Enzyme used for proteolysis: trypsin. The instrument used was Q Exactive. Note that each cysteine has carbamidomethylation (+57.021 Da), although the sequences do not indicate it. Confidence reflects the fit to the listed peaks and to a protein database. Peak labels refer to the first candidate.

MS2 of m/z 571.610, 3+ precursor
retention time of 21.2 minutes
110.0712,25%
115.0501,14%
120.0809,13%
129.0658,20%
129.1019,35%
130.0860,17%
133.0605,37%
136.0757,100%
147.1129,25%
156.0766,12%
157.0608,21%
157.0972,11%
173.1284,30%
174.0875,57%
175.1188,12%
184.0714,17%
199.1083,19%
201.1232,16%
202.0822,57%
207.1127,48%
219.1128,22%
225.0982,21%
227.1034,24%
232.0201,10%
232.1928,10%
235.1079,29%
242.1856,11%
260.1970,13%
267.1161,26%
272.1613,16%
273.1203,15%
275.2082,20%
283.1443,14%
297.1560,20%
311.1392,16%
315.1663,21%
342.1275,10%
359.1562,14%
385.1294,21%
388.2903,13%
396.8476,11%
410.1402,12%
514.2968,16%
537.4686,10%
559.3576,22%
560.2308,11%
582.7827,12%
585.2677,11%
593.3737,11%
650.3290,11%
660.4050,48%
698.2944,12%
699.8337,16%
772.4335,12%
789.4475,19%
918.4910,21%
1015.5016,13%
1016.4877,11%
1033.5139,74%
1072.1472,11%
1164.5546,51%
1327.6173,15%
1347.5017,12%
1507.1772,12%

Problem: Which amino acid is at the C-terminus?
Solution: Residue: lysine (K).

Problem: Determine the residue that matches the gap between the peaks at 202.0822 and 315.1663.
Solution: The residue matching the gap of 113.0841 is leucine or isoleucine (L/I), residue mass 113.0841.

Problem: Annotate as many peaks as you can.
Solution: 129.1019 is y1-H2O | 130.0860 is y1-NH3 | 136.0757 is immonium Y | 147.1129 is y1 | 173.1284 is SI-CO internal | 174.0875 is a2 | 184.0714 is b2-H2O | 201.1232 is SI internal | 202.0822 is b2 | 207.1127 is AY-CO internal | 235.1079 is AY internal | 242.1856 is LK internal | 272.1613 is SIA internal | 273.1203 is TGN internal | 275.2082 is y2 | 297.1560 is b3-H2O | 315.1663 is b3 | 388.2903 is y3 | 410.1402 is YMD internal | 559.3576 is y5 | 582.7827 is y10++ | 660.4050 is y6 | 699.8337 is y12++ | 789.4475 is y7 | 918.4910 is y8 | 1015.5016 is y9-H2O | 1016.4877 is y9-NH3 | 1033.5139 is y9 | 1164.5546 is y10 | 1327.6173 is y11

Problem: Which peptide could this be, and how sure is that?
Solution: NSIAYMDEETGNLKK
Assignment confidence: 0.99
Other contenders: none

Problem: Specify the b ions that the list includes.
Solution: b2 and b3.

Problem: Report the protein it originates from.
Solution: Collagen alpha-2(I) chain (COL1A2, P08123), residues 1274 to 1288.

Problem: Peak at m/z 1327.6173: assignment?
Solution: The m/z 1327.6173 peak is y11, meaning the last 11 residues (YMDEETGNLKK), charge 1+.